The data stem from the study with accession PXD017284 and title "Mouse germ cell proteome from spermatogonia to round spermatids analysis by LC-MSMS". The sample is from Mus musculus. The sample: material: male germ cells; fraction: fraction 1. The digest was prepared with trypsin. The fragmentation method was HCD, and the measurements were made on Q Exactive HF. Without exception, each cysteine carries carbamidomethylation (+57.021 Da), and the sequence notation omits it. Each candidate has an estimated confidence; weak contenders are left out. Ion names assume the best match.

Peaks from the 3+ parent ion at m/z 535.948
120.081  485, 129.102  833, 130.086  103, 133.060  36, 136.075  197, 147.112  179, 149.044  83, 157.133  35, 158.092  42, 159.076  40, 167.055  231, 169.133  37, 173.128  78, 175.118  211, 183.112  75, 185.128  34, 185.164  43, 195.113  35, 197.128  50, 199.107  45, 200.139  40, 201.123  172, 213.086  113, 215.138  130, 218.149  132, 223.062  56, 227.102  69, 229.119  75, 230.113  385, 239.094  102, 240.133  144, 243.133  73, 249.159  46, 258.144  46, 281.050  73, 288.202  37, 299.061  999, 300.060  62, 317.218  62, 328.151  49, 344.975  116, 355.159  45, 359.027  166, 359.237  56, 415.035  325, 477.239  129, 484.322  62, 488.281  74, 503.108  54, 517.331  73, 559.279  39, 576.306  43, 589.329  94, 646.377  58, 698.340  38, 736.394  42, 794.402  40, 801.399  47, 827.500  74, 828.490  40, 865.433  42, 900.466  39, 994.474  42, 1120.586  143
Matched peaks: y1 +K at 147.112, y2 +A at 218.149, y3 +V at 317.218, y5 +SL at 517.331, y6 +E at 646.377, y10 at 1120.586, b2 +LD at 229.119, y1-H2O at 129.102, y1-NH3 at 130.086, y2-H2O at 200.139, a2 at 201.123, imm(F) at 120.081
What it could be:
#1 LDEKPETFESLVAK (prob. 99%)
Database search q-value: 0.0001; Protein's organism: Mus musculus; Observed mass: 1604.822 Da; Order taken from the database: L1-D2, E3-K4, P5-F8, S10-L11